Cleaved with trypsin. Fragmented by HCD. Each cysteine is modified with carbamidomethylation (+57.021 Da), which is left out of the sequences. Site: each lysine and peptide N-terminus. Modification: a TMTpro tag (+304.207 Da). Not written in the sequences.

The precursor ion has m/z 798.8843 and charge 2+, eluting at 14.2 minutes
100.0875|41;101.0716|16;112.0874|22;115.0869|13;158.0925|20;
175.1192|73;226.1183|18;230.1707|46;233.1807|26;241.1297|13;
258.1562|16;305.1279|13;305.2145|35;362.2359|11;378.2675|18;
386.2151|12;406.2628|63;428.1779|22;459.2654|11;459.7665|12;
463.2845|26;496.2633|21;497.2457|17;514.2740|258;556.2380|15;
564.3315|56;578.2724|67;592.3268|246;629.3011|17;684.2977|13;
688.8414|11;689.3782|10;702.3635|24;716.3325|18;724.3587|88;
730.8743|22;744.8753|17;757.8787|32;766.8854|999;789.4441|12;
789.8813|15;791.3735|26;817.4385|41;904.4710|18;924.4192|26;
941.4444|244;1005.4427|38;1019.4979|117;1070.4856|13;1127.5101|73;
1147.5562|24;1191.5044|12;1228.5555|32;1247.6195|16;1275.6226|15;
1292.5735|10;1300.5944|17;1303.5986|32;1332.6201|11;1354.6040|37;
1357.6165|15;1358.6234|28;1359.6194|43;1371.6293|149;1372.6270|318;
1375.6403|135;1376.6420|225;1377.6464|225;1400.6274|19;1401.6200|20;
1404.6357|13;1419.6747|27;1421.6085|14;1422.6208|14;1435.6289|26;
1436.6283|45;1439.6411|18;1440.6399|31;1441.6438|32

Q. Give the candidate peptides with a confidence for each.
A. TGEPQSDQQM[+15.9949]R - very high

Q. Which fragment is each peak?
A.
101.0716 → imm Q
112.0874 → imm R-NH3
158.0925 → y1-NH3
175.1192 → y1
258.1562 → y2-CH4SO
305.1279 → y2-NH3
305.2145 → whole tag
378.2675 → a1
386.2151 → y3-CH4SO
406.2628 → b1
463.2845 → b2
514.2740 → y4-CH4SO
564.3315 → a3
578.2724 → y4
592.3268 → b3
629.3011 → y5-CH4SO
689.3782 → b4
716.3325 → y6-CH4SO
766.8854 → precursor-CH4SO++
789.4441 → a5
789.8813 → precursor-H2O++
817.4385 → b5
904.4710 → b6
941.4444 → y8-CH4SO
1005.4427 → y8
1019.4979 → b7
1070.4856 → y9-CH4SO
1127.5101 → y10-CH4SO
1147.5562 → b8
1191.5044 → y10
1247.6195 → a9
1275.6226 → b9
1404.6357 → b10-H2O